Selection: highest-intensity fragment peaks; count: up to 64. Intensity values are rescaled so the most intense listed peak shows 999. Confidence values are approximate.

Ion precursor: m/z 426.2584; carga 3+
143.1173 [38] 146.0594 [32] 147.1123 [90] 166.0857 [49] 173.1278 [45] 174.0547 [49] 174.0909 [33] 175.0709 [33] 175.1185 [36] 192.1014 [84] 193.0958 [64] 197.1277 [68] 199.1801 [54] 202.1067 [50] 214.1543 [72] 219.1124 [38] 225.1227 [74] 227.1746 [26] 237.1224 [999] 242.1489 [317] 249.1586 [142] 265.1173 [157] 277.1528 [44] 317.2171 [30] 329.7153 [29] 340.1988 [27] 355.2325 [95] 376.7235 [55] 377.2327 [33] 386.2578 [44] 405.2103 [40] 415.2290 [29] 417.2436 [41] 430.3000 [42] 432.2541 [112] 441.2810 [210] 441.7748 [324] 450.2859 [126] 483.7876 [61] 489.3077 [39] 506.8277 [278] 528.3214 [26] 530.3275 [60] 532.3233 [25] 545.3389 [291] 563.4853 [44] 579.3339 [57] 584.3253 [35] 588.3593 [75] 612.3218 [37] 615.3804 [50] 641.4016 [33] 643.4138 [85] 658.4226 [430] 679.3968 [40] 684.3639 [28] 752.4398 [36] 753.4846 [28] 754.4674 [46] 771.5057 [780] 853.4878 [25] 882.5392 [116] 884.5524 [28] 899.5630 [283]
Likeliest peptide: TYIQLLIREK
Confidence: 0.99
Mods: none
Molecular formula: C59H101N15O16
Calculated mass: 1275.7551 Da
Backbone bonds with an ion: 8 of 9
Protein: Nuclear pore complex protein Nup107 (NUP107, P57740)
Residues: 575-584
Species: Homo sapiens
Observed mass: 1275.753 Da
Peak annotations:
143.1173 [38][none] 146.0594 [32][none] 147.1123 [90][y1] 166.0857 [49][none] 173.1278 [45][none] 174.0547 [49][none] 174.0909 [33][none] 175.0709 [33][none] 175.1185 [36][none] 192.1014 [84][none] 193.0958 [64][none] 197.1277 [68][none] 199.1801 [54][internal LL-CO] 202.1067 [50][none] 214.1543 [72][internal IQ-CO] 219.1124 [38][none] 225.1227 [74][none] 227.1746 [26][internal LL] 237.1224 [999][a2] 242.1489 [317][internal IQ] 249.1586 [142][internal YI-CO] 265.1173 [157][b2] 277.1528 [44][internal YI] 317.2171 [30][none] 329.7153 [29][y5++] 340.1988 [27][none] 355.2325 [95][internal IQL] 376.7235 [55][none] 377.2327 [33][none] 386.2578 [44][y6++] 405.2103 [40][internal YIQ] 415.2290 [29][y3-NH3] 417.2436 [41][none] 430.3000 [42][none] 432.2541 [112][y3] 441.2810 [210][y7-H2O++] 441.7748 [324][y7-NH3++] 450.2859 [126][y7++] 483.7876 [61][none] 489.3077 [39][none] 506.8277 [278][y8++] 528.3214 [26][none] 530.3275 [60][none] 532.3233 [25][none] 545.3389 [291][y4] 563.4853 [44][none] 579.3339 [57][none] 584.3253 [35][none] 588.3593 [75][y9++] 612.3218 [37][none] 615.3804 [50][none] 641.4016 [33][y5-NH3] 643.4138 [85][none] 658.4226 [430][y5] 679.3968 [40][none] 684.3639 [28][none] 752.4398 [36][none] 753.4846 [28][none] 754.4674 [46][none] 771.5057 [780][y6] 853.4878 [25][none] 882.5392 [116][y7-NH3] 884.5524 [28][none] 899.5630 [283][y7]

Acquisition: Biological source: Homo sapiens. Sample conditions: strain: NB4; material: cells; medium: RPMI-1640; method: label-free nanoLC-MS/MS, Q Exactive, Top10 HCD. Enzyme: trypsin. For these spectra the fragmentation method was HCD.